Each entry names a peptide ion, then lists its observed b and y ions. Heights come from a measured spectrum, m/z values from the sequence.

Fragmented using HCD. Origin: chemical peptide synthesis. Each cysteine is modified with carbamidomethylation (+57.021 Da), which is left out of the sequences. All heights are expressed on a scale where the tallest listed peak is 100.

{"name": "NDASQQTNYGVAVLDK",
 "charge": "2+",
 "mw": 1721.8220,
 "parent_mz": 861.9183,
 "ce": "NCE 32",
 "mz": [230.0771,301.1143,375.2238,1079.5731,545.3293,701.4192,262.1397,978.5255,474.2922,1207.6317,864.4825,1422.7223,147.1128,388.1463,644.3978,1335.6903,644.2634,516.2049,745.3111,1493.7594,604.3195,1022.4174],
 "h": [100,71,59,56,54,49,47,31,30,28,25,22,19,19,10,9,8,6,5,5,4,4],
 "label": ["b2","b3","y3","y10","y5","y7","y2","y9","y4","y11","y8","y13","y1","b4","y6","y12","b6","b5","b7","y14","y11²⁺","b9"]}

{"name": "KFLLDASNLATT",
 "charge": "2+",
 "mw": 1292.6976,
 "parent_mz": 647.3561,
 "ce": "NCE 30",
 "mz": [889.4778,221.1132,1073.5990,1002.5618,120.0655,501.7846,587.8270,688.4028,617.3657,389.2547,445.2425,276.1707,775.4349,537.3031,1174.6466,292.1503,344.7050,388.2211],
 "h": [100,88,67,55,27,22,18,16,14,13,10,9,8,4,4,3,3,3],
 "label": ["b8","y2","b10","b9","y1","b9²⁺","b11²⁺","b6","b5","b3","b8²⁺","b2","b7","b10²⁺","b11","y3","b6²⁺","b7²⁺"]}

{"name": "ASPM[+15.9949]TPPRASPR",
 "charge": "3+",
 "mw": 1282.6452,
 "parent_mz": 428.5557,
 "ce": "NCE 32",
 "mz": [441.2512,563.2953,514.7689,390.7274,159.0764,175.1190,342.2010,430.2408,272.1717,359.2037,606.8113],
 "h": [100,95,89,64,24,8,6,5,3,3,3],
 "label": ["y8²⁺","y10²⁺","y9²⁺","y7²⁺","b2","y1","y6²⁺","y4","y2","y3","y11²⁺"]}

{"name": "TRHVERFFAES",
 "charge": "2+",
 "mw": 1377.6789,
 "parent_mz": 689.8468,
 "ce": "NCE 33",
 "mz": [637.3254,1121.5375,623.3260,258.1561,561.2723,390.2172,756.3675,984.4785,885.4101,639.3229,572.8041,537.2856,463.7514,235.0925,494.2834,395.2150,106.0499,306.1296],
 "h": [100,75,70,37,31,27,25,24,20,17,16,13,10,8,8,7,5,3],
 "label": ["b10²⁺","y9","b5","b2","y9²⁺","b6²⁺","y6","y8","y7","y10²⁺","b9²⁺","b8²⁺","b7²⁺","y2","b4","b3","y1","y3"]}

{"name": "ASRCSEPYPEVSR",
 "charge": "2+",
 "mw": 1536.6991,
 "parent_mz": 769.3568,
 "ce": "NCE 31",
 "mz": [847.4308,691.2828,951.3989,1177.4943,361.2194,175.1190,587.3148,1063.5055,1223.5361,315.1775,262.1510,524.7295,976.4734,1363.5947,589.2507,475.2082,562.2402,690.3223,1276.5626,733.8383],
 "h": [100,57,39,39,35,33,25,22,21,18,11,10,10,10,9,7,7,7,7,6],
 "label": ["y7","b6","b8","b10","y3","y1","y5","y9","y10","b3","y2","b9²⁺","y8","b12","b10²⁺","b4","b5","y11²⁺","b11","y12²⁺"]}

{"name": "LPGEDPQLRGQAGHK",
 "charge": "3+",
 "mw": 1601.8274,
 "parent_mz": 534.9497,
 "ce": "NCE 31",
 "mz": [546.3071,696.8525,745.3790,603.8206,668.3419,512.2351,147.1128,211.1441,1091.6068,284.1717,728.8682],
 "h": [100,90,57,14,12,10,8,8,4,2,2],
 "label": ["y10²⁺","y13²⁺","y14²⁺","y11²⁺","y12²⁺","b5","y1","b2","y10","y2","b14²⁺"]}

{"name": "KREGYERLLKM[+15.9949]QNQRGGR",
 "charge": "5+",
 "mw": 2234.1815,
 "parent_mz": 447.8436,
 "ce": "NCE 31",
 "mz": [408.2152,344.1859,573.3216,637.3724,481.7329,289.1619,287.1644,460.2408,516.7829,534.6266,175.1190,321.4910,414.2459,545.7803,223.1351,364.1893,607.9882,232.1404,317.6690,439.5787],
 "h": [100,55,38,38,36,19,15,13,13,11,6,6,6,6,4,4,4,2,2,2],
 "label": ["y7²⁺","y6²⁺","y5","b10²⁺","y8²⁺","y3","y5²⁺","b7²⁺","b8²⁺","y13³⁺","y1","y8³⁺","b3","y9²⁺","y4²⁺","y9³⁺","y15³⁺","y2","b5²⁺","y11³⁺"]}

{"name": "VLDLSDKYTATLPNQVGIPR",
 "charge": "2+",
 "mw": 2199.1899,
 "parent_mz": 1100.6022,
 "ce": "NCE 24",
 "mz": [880.4999,272.1717,1094.6317,1320.7046,1266.7164,1429.7798,993.5840,934.4880,1106.5729,1165.6688,937.0125,643.3297,779.4410,771.4247,994.5260,442.2773,1035.5356,328.1867,1557.8748,1207.6205,1929.0327,1759.9337,1758.9272,541.3456,1417.7573],
 "h": [100,35,34,34,31,30,27,24,17,17,16,15,15,14,14,13,12,11,10,9,8,7,6,5,5],
 "label": ["y8","y2","y10","b12","y12","y13","y9","b8","b10","y11","y17²⁺","b6","y14²⁺","b7","y18²⁺","y4","b9","b3","y14","b11","b18","y16","b16","y5","b13"]}

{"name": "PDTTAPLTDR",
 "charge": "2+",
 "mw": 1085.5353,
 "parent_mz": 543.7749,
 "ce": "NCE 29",
 "mz": [601.3304,874.4629,213.0870,989.4898,672.3675,773.4152,314.1347,175.1190,486.2195,415.1823,290.1459,391.1936],
 "h": [100,48,40,38,36,30,29,20,10,3,2,2],
 "label": ["y5","y8","b2","y9","y6","y7","b3","y1","b5","b4","y2","y3"]}

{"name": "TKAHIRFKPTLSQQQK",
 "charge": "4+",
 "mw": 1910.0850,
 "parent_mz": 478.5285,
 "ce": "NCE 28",
 "mz": [561.3214,618.3206,147.1128,604.0197,431.9312,465.2562,230.1499,531.2885,546.3143,731.4046],
 "h": [100,39,22,17,11,11,6,6,6,6],
 "label": ["y14³⁺","y5","y1","y15³⁺","b11³⁺","y8²⁺","b2","y4","b14³⁺","y6"]}

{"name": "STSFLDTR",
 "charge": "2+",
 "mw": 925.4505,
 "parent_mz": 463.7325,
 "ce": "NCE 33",
 "mz": [276.1666,738.3781,504.2776,651.3461,189.0870,391.1936,175.1190,326.1767,839.4258],
 "h": [100,87,38,34,20,20,7,2,2],
 "label": ["y2","y6","y4","y5","b2","y3","y1","y5²⁺","y7"]}